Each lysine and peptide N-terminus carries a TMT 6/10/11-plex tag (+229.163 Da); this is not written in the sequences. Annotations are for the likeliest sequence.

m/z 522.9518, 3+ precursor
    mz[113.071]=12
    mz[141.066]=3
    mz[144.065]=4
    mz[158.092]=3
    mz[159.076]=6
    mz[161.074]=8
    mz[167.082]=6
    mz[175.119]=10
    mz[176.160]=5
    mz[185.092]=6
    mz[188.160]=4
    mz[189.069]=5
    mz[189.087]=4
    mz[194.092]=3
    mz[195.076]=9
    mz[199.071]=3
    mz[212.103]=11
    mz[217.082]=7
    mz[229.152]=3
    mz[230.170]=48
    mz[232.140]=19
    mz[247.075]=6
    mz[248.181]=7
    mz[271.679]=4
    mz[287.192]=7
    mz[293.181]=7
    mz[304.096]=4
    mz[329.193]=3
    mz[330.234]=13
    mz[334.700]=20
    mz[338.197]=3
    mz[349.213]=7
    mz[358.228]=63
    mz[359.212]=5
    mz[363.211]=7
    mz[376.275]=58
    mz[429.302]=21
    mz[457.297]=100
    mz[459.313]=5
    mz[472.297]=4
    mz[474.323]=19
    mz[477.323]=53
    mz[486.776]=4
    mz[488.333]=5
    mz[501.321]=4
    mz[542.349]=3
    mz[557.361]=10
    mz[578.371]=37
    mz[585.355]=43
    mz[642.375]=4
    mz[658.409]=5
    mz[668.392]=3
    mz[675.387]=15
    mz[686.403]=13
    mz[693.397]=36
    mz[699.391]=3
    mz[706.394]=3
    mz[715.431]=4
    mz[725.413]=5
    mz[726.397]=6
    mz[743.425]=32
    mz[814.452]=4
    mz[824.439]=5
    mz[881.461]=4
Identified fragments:
| m/z | ion |
|---|---|
| 376.275 | y1 +K |
| 477.323 | y2 +T |
| 578.371 | y3 +T |
| 693.397 | y4 +D |
| 824.439 | y5 +M |
| 881.461 | y6 +G |
| 287.192 | b1 +G |
| 358.228 | b2 +A |
| 457.297 | b3 +V |
| 585.355 | b4 +Q |
| 686.403 | b5 +T |
| 743.425 | b6 +G |
| 459.313 | y2-H2O |
| 675.387 | y4-H2O |
| 338.197 | y4-H2O^2 |
| 668.392 | b5-H2O |
| 725.413 | b6-H2O |
| 726.397 | b6-NH3 |
| 330.234 | a2 |
| 429.302 | a3 |
| 557.361 | a4 |
| 658.409 | a5 |
| 715.431 | a6 |
| 141.066 | int(TG-H2O) |
| 159.076 | int(TG) |
| 161.074 | int(GM-CO) |
| 189.069 | int(GM) |
| 189.087 | int(DT-CO) |
| 199.071 | int(DT-H2O) |
| 217.082 | int(DT) |
| 247.075 | int(MD) |
| 304.096 | int(GMD) |
| 230.170 | intact tag |
Likeliest peptide: GAVQTGMDTTK (99%)
Modified residues: only the fixed ones; Theoretical neutral mass: 1565.8489 Da; Bond coverage: 10 of 10; Protein match: Perilipin-4 (PLIN4, A0A3Q2LFC7); Order not fixed by the main ion series: none

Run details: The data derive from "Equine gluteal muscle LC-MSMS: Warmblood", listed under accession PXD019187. The sample was prepared from Equus caballus. The sample: strain: Warmblood; material: gluteus medius muscle; mixed groups: myofibrillar myopathy and control horses in one TMT10 set; extract: RIPA buffer protein extract, tryptic peptides. The protease used was trypsin. The instrument in this experiment was Q Exactive HF.